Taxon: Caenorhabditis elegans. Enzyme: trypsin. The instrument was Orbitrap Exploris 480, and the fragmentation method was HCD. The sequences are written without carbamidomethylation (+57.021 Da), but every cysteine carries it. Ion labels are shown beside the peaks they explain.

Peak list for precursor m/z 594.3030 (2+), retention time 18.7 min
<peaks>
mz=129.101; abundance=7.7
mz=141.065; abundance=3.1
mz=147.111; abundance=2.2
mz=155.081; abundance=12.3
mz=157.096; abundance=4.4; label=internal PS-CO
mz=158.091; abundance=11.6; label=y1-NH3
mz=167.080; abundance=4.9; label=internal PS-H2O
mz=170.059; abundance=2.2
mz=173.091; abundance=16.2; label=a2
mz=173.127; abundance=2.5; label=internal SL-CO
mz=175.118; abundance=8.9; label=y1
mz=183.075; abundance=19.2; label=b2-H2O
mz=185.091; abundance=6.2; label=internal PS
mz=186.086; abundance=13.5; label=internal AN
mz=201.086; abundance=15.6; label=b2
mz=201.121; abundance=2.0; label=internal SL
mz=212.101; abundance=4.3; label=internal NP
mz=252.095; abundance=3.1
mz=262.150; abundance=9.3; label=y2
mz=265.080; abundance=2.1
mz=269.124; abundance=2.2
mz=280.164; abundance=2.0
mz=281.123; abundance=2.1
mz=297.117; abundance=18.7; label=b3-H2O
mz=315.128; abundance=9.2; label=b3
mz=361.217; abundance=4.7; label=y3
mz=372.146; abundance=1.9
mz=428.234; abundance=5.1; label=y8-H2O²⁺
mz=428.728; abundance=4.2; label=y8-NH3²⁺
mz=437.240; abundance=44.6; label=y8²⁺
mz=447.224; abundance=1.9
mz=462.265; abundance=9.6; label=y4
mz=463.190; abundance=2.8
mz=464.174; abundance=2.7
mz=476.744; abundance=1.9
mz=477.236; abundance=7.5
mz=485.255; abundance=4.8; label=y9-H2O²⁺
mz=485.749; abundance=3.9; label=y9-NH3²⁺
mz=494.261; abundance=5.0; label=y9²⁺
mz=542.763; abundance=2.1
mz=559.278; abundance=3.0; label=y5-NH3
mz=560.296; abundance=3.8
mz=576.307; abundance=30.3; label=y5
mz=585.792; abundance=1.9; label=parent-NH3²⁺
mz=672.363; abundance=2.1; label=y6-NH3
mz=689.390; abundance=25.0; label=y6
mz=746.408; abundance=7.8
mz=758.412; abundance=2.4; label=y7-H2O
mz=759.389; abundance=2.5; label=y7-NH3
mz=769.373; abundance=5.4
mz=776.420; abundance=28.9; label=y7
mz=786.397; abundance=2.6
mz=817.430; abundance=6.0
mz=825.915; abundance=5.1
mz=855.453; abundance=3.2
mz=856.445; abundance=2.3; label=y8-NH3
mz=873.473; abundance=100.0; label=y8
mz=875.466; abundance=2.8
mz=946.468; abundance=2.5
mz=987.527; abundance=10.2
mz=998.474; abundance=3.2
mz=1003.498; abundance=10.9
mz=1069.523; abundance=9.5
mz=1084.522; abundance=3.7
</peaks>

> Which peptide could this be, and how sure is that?
EANPSLNTVSR
P(correct): 99%
Could also be: none found

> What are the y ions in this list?
y1, y2, y3, y4, y5, y6, y7, y8 and y9.

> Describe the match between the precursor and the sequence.
Taking 594.3044 as the calculated m/z, the error equals -2.3 ppm.

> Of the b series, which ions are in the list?
b2 and b3.